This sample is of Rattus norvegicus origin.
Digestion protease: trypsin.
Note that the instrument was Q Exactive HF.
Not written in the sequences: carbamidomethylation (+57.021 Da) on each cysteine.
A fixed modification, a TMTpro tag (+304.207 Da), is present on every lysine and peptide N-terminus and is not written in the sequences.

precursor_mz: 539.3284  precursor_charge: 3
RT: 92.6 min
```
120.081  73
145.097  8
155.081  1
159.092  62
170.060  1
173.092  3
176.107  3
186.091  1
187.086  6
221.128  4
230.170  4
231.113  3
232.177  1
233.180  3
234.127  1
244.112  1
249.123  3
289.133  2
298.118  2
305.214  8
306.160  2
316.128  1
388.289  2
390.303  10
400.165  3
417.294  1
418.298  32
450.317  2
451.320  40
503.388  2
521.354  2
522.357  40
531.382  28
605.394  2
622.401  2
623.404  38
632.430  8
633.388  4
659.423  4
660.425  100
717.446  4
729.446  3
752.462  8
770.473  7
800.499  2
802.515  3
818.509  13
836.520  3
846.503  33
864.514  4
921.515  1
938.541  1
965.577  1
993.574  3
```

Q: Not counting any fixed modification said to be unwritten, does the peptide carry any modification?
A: No modifications to list.

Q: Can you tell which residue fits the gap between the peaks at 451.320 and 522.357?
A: Observed 71.037, residue mass 71.037, matched to alanine (A).

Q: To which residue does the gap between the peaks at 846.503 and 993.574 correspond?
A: It works out to 147.071, which fits phenylalanine (F) (residue mass 147.068).

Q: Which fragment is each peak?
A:
120.081 immonium F
145.097 internal-TA-CO
155.081 internal-TA-H2O
159.092 immonium W
173.092 internal-TA
221.128 internal-FT-CO
231.113 internal-FT-H2O
249.123 internal-FT
298.118 internal-EW-H2O
305.214 whole tag
316.128 internal-EW
390.303 a1
418.298 b1
451.320 y1
503.388 a2
522.357 y2
531.382 b2
605.394 y3-H2O
623.404 y3
632.430 a3
660.425 b3
752.462 y4-H2O
770.473 y4
818.509 a4
846.503 b4
938.541 y5-H2O
965.577 a5
993.574 b5

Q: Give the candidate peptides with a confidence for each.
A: IIEWFTAK, probability 99%

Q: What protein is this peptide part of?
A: Ectonucleotide pyrophosphatase/phosphodiesterase family member 5 (Enpp5, P84039), residues 170 to 177.

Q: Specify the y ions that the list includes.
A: y1, y2, y3 and y4.